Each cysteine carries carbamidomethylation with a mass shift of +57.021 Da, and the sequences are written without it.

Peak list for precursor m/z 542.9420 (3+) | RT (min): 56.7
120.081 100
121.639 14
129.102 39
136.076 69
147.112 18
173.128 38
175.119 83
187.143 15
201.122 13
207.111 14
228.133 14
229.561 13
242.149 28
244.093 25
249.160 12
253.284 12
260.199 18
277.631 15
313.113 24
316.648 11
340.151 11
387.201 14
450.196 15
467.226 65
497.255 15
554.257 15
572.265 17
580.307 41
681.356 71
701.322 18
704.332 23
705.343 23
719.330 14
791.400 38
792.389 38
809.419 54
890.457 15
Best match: LQDQSFVQTIYER
Confidence: confident
Alternatives: -
Molecular formula: C72H111N19O24; Mass error: -0.5 ppm; Intensity explained: 69%; Backbone bonds with an ion: 8 of 12; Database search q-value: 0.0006; Protein: Nephrocystin 3-like N-terminal domain-containing protein (ASPBRDRAFT_211648, A0A1L9U3L0); Protein's organism: Aspergillus brasiliensis; Observed mass: 1625.804 Da; Order taken from the database: L1-Q2, D3-S5, Y11-E12
Peaks accounted for: [(120.081, "imm(F)"), (175.119, "y1"), (681.356, "y5"), (136.076, "imm(Y)"), (467.226, "y3"), (809.419, "y6"), (580.307, "y4"), (792.389, "y6-17"), (791.400, "y6-18"), (242.149, "b2"), (244.093, "internal QD"), (701.322, "b6-18"), (572.265, "b5"), (450.196, "y3-17"), (554.257, "b5-18"), (890.457, "y7-18"), (228.133, "internal VQ"), (719.330, "b6"), (340.151, "b3-17")]

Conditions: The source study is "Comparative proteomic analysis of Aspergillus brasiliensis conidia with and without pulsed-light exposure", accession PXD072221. Sample species: Aspergillus brasiliensis CBS 101740. Recorded for this sample: strain: CBS 101740; material: conidia; treatment: untreated control; dose: 0 J/cm2. Peptides were produced with trypsin as the protease. The data come from Q Exactive HF.